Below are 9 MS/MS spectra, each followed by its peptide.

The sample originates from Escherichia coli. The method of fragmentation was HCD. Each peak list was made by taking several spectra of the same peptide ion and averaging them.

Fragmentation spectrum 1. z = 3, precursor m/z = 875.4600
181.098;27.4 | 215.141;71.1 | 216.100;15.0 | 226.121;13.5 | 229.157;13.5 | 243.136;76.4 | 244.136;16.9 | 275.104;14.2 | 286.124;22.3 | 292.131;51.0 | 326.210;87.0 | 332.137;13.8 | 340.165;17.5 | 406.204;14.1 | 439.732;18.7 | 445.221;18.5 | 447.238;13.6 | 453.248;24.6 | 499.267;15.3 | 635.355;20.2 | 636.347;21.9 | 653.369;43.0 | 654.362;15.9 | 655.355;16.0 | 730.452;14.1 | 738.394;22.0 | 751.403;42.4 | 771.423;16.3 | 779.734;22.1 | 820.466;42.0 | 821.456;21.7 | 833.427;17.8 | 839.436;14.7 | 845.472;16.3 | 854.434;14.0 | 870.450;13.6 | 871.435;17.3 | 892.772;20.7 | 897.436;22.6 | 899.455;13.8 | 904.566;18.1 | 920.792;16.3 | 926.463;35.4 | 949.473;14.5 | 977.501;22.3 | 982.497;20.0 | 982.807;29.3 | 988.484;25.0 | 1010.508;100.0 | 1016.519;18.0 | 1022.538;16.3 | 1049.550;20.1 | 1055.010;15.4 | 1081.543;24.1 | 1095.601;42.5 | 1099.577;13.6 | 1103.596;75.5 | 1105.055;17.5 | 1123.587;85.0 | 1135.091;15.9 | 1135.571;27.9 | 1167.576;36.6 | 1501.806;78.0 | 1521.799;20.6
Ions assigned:
  820.466 y7
  1103.596 y9 +PW
  1501.806 y13
  751.403 y13^2
  499.267 b5
  738.394 b8 +PAA
  839.436 b9 +T
  1010.508 b12 +GGG
  1123.587 b13 +I
  1521.799 b17
  340.165 b3-17
  439.732 b10-18^2
  1095.601 a13
  216.100 internal-TGG
  226.121 internal-AAT-18
  244.136 internal-AAT
  286.124 internal-PGM
  821.456 y7 isotope
Putative peptide: RAEAAPAATGGGIPGMLPWPKVDFSK
Confidence: very likely, 90%
Chemical formula: C119H186N32O33S
Calculated mass: 2623.3581 Da
Explained intensity: 37%

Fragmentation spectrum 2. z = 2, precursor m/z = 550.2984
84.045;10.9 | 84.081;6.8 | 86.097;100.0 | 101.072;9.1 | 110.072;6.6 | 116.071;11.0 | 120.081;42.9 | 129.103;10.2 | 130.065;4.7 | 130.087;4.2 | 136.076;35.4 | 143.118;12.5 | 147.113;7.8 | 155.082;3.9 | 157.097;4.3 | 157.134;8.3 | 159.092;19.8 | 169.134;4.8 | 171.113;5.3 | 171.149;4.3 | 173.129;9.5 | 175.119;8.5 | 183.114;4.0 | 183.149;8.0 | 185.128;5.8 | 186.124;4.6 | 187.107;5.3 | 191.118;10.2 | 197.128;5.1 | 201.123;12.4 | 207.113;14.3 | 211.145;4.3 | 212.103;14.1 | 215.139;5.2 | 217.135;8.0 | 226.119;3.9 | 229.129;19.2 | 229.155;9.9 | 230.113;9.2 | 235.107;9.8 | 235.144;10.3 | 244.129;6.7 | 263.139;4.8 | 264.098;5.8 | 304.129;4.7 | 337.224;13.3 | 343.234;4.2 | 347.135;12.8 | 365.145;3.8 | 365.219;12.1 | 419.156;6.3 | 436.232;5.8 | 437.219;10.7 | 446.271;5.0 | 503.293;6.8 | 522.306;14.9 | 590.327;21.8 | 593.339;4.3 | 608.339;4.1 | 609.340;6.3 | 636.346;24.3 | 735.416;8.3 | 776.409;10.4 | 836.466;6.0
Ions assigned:
  175.119 y1 +R
  503.293 y5
  590.327 y6 +S
  776.409 y7 +W
  229.129 y2-17
  436.232 y8-18^2
  84.045 a1
  183.114 a2
  86.097 Imm-L/I
  159.092 Imm-W
Putative peptide: Q(pyro)VIWSSGIAR
Confidence: very likely, 90%
Chemical formula: C50H78N14O14
Calculated mass: 1098.5822 Da
Explained intensity: 30%

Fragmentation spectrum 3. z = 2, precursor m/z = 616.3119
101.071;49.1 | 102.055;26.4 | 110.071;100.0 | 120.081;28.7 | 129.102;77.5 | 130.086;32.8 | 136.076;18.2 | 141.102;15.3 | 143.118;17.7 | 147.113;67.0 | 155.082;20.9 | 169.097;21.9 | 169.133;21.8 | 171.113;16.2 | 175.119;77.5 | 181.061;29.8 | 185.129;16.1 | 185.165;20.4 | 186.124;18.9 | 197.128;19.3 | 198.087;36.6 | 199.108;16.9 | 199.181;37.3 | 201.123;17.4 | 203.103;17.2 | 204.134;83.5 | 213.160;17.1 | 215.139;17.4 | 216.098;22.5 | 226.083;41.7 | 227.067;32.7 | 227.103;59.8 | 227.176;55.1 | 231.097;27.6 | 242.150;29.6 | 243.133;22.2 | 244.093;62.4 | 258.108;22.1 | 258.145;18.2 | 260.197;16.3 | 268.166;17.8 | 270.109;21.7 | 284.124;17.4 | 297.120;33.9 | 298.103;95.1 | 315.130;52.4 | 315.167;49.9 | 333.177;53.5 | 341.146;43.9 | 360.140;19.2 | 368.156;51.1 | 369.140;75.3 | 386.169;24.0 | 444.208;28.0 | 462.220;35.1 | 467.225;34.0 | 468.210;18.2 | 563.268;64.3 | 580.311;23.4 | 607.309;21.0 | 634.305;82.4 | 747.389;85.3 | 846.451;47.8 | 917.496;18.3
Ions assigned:
  147.113 y1 +K
  204.134 y2 +G
  333.177 y3 +E
  462.220 y4 +E
  563.268 y5 +T
  634.305 y6 +A
  747.389 y7 +L
  846.451 y8 +V
  917.496 y9 +A
  244.093 b2 +QD
  315.130 b3 +A
  386.169 b4 +A
  129.102 y1-18
  130.086 y1-17
  186.124 y2-18
  315.167 y3-18
  444.208 y4-18
  226.083 b2-18
  227.067 b2-17
  297.120 b3-18
  298.103 b3-17
  368.156 b4-18
  369.140 b4-17
  467.225 b5-18
  468.210 b5-17
  580.311 b6-18
  101.071 a1
  216.098 a2
  607.309 parent-18^2
  143.118 internal-AV-28
  171.113 internal-AV
  185.129 internal-LA
  185.165 internal-VL-28
  203.103 internal-TE-28
  213.160 internal-VL
  231.097 internal-TE
  242.150 internal-AAV
  258.108 internal-DAA
  360.140 internal-TEE
  102.055 Imm-E
Putative peptide: QDAAVLATEEGK
Confidence: near certain, 99%
Chemical formula: C51H86N14O21
Calculated mass: 1230.6092 Da
Explained intensity: 68%

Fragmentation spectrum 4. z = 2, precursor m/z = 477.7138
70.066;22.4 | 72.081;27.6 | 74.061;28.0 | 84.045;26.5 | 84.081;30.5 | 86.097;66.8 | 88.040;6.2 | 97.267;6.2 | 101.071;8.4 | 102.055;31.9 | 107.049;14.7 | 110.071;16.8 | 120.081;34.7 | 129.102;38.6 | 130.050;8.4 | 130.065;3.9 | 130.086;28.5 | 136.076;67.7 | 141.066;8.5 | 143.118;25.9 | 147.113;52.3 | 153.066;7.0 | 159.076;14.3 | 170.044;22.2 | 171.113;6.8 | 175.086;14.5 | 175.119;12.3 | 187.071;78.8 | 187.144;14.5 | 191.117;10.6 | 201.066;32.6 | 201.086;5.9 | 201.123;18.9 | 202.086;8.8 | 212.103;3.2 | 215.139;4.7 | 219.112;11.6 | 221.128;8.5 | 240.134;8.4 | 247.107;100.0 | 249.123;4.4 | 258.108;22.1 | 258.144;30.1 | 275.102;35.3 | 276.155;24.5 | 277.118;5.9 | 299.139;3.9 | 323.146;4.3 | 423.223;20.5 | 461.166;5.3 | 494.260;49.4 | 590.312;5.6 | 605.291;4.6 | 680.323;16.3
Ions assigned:
  147.113 y1 +K
  276.155 y2 +E
  423.223 y3 +F
  494.260 y4 +A
  680.323 y6 +GE
  275.102 b2 +Q(pyro)Y
  461.166 b4 +GE
  129.102 y1-18
  130.086 y1-17
  258.144 y2-18
  605.291 y5-18
  84.045 a1
  247.107 a2
  159.076 internal-GE-28
  187.071 internal-GE
  191.117 internal-AF-28
  201.086 internal-EA
  219.112 internal-AF
  249.123 internal-FE-28
  258.108 internal-GEA
  277.118 internal-FE
  84.081 Imm-K-17
  102.055 Imm-E
  120.081 Imm-F
  136.076 Imm-Y
Putative peptide: Q(pyro)YGEAFEK
Confidence: near certain, 99%
Chemical formula: C44H59N9O15
Calculated mass: 953.4131 Da
Explained intensity: 64%

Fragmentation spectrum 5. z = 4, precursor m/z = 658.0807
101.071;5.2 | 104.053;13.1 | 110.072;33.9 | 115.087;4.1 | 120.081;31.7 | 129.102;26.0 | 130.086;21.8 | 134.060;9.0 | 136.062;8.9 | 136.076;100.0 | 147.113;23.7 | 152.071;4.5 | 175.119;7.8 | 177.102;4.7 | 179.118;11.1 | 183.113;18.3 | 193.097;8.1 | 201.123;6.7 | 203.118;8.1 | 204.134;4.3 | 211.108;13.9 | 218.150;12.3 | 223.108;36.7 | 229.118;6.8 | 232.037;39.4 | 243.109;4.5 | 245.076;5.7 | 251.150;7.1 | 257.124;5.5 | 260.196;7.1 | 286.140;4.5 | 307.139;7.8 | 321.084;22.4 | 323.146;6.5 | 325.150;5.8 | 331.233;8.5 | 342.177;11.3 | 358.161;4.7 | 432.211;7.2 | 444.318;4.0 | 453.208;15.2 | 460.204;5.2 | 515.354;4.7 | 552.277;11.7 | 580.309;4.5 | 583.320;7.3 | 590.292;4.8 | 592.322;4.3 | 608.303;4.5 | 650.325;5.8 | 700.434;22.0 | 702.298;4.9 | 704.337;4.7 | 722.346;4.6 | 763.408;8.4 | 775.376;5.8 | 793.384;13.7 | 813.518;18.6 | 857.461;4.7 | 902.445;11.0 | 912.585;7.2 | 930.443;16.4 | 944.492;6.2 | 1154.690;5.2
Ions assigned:
  147.113 y1 +K
  218.150 y2 +A
  331.233 y3 +L
  444.318 y4 +L
  515.354 y5 +A
  700.434 y7 +GQ
  813.518 y8 +L
  912.585 y9 +V
  1154.690 y11 +NQ
  432.211 b11^3
  129.102 y1-18
  130.086 y1-17
  201.123 y2-17
  257.124 internal-GQA
  323.146 internal-GGAH
  342.177 internal-NQV
  358.161 internal-EDL
  101.071 Imm-Q
  110.072 Imm-H
Putative peptide: REDLLH(ph)GGAHKT(ph)NQVLGQALLAK
Confidence: near certain, 99%
Chemical formula: C107H183N35O38P2
Calculated mass: 2628.2939 Da
Explained intensity: 30%

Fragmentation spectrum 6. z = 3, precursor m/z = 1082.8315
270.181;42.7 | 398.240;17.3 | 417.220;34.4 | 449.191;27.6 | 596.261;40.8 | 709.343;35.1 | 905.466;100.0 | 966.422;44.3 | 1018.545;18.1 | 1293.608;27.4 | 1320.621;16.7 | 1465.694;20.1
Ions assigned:
  449.191 y3 +C(cam)NR
  596.261 y4 +F
  709.343 y5 +L
  905.466 y7 +PV
  1018.545 y8 +L
  1293.608 y10 +DC(cam)
  1465.694 y12 +TA
  966.422 b9
  1320.621 b13
Putative peptide: RADASYSNTPGTVC(cam)AVMTADC(cam)LPVLFC(cam)NR
Confidence: very likely, 90%
Chemical formula: C135H216N40O45S4
Calculated mass: 3245.4726 Da
Explained intensity: 78%

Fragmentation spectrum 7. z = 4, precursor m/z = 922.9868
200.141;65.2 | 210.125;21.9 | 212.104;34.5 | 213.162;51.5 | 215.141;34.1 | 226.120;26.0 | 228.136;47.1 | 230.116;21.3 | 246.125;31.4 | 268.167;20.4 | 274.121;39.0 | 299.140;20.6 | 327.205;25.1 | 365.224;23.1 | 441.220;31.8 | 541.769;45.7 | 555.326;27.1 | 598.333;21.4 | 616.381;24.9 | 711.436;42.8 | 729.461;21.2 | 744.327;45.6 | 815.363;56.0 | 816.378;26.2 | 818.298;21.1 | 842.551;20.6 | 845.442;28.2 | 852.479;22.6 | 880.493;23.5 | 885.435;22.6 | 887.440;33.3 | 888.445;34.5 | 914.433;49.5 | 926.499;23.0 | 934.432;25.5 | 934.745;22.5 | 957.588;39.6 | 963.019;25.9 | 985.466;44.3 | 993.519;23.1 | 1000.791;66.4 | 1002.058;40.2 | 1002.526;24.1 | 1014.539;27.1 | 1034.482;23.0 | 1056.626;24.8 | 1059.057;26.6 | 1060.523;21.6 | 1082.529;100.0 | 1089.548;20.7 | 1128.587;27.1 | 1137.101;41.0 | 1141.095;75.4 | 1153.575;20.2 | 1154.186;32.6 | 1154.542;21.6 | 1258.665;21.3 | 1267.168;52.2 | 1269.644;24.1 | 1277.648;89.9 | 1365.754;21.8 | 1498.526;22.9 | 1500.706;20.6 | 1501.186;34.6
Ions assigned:
  616.381 y5
  729.461 y6 +I
  842.551 y7 +L
  957.588 y8 +D
  1056.626 y9 +V
  963.019 y17^2
  1137.101 y20^2 +PHN
  1267.168 y22^2 +PY
  228.136 b2 +QV
  327.205 b3 +V
  1128.587 y20-17^2
  1258.665 y22-17^2
  210.125 b2-18
  441.220 b4-17
  200.141 a2
Putative peptide: QVVMLTEELLPYPHNPASIEQDQVDLIVKVDR
Confidence: very likely, 90%
Chemical formula: C164H266N42O52S
Calculated mass: 3687.9182 Da
Explained intensity: 23%

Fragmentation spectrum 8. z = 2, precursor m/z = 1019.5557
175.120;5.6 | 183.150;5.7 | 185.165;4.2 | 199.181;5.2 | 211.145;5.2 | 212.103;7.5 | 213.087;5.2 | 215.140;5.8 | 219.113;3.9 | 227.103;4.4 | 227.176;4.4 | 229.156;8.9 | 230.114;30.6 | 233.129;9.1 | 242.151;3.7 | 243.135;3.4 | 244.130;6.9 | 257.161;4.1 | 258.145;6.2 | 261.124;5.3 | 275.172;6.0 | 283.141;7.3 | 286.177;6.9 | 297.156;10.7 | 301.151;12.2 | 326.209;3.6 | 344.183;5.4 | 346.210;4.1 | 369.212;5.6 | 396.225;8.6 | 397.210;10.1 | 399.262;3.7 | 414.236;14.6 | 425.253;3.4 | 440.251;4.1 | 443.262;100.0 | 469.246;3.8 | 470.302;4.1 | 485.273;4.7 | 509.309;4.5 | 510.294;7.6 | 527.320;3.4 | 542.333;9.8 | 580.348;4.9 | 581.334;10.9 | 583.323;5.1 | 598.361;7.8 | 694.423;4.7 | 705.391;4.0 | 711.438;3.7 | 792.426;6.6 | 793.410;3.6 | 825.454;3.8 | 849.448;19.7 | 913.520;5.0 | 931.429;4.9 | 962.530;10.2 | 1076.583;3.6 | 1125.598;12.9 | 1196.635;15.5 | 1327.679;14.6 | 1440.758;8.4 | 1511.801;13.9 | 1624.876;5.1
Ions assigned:
  275.172 y2 +QK
  346.210 y3 +A
  443.262 y4 +P
  542.333 y5 +V
  705.391 y6 +Y
  792.426 y7 +S
  849.448 y8 +G
  962.530 y9 +I
  1125.598 y10 +Y
  1196.635 y11 +A
  1327.679 y12 +M
  1440.758 y13 +L
  1511.801 y14 +A
  1624.876 y15 +I
  230.114 b2 +QT
  301.151 b3 +A
  414.236 b4 +L
  527.320 b5 +I
  598.361 b6 +A
  711.438 b7 +L
  913.520 b9 +MA
  1076.583 b10 +Y
  257.161 y2-18
  258.145 y2-17
  425.253 y4-18
  212.103 b2-18
  213.087 b2-17
  283.141 b3-18
  396.225 b4-18
  397.210 b4-17
  509.309 b5-18
  510.294 b5-17
  580.348 b6-18
  581.334 b6-17
  825.454 b8-17
  199.181 internal-LI-28
  227.176 internal-LI
  286.177 internal-TAL
  297.156 internal-PAQ
  399.262 internal-TALI
Putative peptide: QTALIALMAYIGSYVPAQK
Confidence: near certain, 99%
Chemical formula: C94H152N22O26S
Calculated mass: 2037.0969 Da
Explained intensity: 78%

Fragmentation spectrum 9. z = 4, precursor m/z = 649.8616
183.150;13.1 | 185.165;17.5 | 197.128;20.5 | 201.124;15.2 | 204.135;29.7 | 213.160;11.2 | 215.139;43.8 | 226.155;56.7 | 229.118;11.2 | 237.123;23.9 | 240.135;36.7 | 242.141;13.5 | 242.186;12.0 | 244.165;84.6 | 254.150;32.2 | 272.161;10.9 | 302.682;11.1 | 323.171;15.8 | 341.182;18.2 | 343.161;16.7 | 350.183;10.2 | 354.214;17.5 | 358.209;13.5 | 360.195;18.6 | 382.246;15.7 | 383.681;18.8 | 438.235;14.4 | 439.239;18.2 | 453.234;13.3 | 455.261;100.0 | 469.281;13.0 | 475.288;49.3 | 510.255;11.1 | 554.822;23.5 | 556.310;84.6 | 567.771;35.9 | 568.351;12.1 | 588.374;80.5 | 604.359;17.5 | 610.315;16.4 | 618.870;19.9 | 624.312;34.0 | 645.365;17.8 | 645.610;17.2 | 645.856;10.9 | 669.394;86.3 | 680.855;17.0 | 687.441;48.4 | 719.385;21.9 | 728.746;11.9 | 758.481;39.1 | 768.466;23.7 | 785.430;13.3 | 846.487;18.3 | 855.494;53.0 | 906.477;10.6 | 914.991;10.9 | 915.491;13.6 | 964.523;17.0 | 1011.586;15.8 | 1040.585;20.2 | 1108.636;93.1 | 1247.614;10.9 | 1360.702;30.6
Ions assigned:
  244.165 y2 +PK
  358.209 y3 +N
  455.261 y4 +P
  556.310 y5 +T
  669.394 y6 +I
  768.466 y7 +V
  855.494 y8 +S
  1011.586 y10 +GV
  1108.636 y11 +P
  554.822 y11^2
  618.870 y12^2 +K
  846.487 y16^2
  226.155 b2 +PK
  354.214 b3 +Q
  604.359 b5 +IH
  302.682 b5^2
  719.385 b6 +D
  360.195 b6^2
  453.234 b7^2 +W
  510.255 b8^2 +N
  567.771 b9^2 +D
  1247.614 b10 +L
  624.312 b10^2
  1360.702 b11 +I
  680.855 b11^2
  914.991 b16^2
  964.523 b17^2 +V
  341.182 y3-17
  438.235 y4-17
  906.477 b16-17^2
  645.365 parent-18^4
  645.610 parent-17^4
  185.165 internal-VI-28
  197.128 internal-IT-18
  201.124 internal-DL-28
  213.160 internal-VI
  215.139 internal-IT
  229.118 internal-DL
  242.186 internal-IK
  254.150 internal-PGV
  343.161 internal-NDL
  382.246 internal-KPGV
  645.856 parent-17^4 isotope
  915.491 b16^2 isotope
Putative peptide: PKQIHDWNDLIKPGVSVITPNPK
Confidence: near certain, 99%
Chemical formula: C119H190N32O33
Calculated mass: 2595.4173 Da
Explained intensity: 71%